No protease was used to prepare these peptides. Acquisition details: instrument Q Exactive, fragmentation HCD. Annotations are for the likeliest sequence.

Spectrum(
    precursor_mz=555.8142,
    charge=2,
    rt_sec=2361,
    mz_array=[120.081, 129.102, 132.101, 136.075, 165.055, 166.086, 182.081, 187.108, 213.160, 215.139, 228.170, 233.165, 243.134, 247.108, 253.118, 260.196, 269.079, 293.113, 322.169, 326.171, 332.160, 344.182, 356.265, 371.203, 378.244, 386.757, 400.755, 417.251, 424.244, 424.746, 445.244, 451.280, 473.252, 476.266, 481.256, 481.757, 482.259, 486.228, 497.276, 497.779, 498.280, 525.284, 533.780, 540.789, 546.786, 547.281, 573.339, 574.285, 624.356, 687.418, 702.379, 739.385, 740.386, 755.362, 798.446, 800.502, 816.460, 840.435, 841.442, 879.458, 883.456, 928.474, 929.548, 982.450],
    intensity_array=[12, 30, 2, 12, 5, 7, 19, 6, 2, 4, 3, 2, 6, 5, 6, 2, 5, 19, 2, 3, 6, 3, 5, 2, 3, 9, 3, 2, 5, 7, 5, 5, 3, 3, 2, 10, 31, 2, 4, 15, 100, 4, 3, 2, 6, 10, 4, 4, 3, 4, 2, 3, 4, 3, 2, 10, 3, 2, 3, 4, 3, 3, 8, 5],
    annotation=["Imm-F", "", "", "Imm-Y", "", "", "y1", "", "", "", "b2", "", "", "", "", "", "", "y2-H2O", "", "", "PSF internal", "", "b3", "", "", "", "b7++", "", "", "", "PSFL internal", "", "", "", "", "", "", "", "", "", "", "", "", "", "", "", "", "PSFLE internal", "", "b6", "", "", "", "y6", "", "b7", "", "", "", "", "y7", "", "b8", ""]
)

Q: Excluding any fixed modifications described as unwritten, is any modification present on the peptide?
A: None.

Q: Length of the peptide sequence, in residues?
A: Peptide length = 9 residues.

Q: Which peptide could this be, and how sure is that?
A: KVKPSFLEY (0.99)